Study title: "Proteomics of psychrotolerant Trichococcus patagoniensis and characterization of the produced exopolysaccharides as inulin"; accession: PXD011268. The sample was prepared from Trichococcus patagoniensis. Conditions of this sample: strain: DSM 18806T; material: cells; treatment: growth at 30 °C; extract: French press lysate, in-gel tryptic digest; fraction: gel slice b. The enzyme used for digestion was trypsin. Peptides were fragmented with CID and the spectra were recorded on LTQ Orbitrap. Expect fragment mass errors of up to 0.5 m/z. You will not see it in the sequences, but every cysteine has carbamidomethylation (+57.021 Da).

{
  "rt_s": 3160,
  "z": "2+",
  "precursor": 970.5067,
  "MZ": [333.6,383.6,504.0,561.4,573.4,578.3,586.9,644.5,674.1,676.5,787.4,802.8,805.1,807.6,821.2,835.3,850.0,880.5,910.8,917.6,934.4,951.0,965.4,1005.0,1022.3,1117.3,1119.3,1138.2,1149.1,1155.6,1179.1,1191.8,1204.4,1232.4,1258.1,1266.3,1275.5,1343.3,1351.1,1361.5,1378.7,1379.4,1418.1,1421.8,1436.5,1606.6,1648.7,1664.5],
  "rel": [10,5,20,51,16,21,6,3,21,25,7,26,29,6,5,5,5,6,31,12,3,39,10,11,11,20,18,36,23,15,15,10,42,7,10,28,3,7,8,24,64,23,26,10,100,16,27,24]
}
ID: YGLIAFASSLDQIGPMTR (confidence 0.99)
Mods: none | Calculated monoisotopic mass: 1938.9873 Da | Matched intensity: 46% | Bond coverage: 9 of 17 | Source protein: Glutamyl-tRNA(Gln) amidotransferase subunit A (gatA, A0A2T5IMB0) | Location: 199-216 | Protein's organism: Trichococcus patagoniensis | Measured neutral mass: 1938.999 Da
Fragment annotation: 504.0 y4; 561.4 y5; 674.1 y6; 805.1 b8-H2O; 1117.3 y10; 1138.2 b11; 1204.4 y11; 1266.3 b12; 1275.5 y12; 1361.5 b13-H2O; 1379.4 b13; 1436.5 b14; 1606.6 y15; 1664.5 b16